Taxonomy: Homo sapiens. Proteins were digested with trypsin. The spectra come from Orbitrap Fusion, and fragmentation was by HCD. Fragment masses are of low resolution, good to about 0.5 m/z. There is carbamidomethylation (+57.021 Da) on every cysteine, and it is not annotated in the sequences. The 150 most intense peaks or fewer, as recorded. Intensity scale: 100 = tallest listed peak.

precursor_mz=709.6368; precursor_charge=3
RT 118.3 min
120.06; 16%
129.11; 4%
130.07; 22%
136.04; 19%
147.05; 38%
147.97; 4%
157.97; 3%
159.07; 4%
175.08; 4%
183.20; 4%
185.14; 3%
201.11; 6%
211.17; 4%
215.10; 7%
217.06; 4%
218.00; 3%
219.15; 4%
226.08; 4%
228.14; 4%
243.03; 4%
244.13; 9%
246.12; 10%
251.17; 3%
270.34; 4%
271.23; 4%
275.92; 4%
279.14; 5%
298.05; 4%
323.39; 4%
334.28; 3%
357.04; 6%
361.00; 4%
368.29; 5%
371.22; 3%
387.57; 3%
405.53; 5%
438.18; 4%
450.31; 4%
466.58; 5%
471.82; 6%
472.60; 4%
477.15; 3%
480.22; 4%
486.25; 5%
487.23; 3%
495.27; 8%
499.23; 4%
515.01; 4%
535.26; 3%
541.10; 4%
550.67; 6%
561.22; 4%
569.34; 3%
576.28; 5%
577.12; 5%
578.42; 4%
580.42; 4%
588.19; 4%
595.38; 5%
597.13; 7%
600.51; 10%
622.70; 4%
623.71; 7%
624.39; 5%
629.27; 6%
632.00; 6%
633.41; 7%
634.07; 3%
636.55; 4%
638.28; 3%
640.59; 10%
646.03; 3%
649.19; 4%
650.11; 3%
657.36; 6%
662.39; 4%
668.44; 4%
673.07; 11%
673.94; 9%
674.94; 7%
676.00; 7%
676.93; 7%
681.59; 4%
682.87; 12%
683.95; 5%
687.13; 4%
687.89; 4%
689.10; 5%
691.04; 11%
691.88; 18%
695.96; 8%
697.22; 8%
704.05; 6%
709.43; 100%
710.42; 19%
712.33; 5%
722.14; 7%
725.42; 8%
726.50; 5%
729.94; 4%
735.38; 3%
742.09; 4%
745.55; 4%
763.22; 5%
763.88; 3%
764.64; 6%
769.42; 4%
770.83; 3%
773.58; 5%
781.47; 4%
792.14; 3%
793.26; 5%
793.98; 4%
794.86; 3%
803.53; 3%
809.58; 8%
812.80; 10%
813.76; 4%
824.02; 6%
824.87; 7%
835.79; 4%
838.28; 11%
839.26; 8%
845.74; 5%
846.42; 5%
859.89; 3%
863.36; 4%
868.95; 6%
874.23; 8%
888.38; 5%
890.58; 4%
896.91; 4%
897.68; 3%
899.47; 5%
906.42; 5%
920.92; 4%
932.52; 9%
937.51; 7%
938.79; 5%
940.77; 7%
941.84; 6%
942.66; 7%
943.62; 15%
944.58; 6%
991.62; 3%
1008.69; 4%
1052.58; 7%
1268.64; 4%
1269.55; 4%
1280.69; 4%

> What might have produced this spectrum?
GNDDHWIVDTDYDTYAVQ
How sure: near certain, 99%
Other possibilities: nothing close

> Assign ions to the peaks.
y1 +Q 147.05, y2 +V 246.12, y4 +YA 480.22, y14++ 863.36, y15++ +D 920.92, b7 838.28, b8 +V 937.51, y1-NH3 130.07, imm. Y 136.04, imm. W 159.07, b7 isotope 839.26

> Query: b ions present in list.
b7 and b8.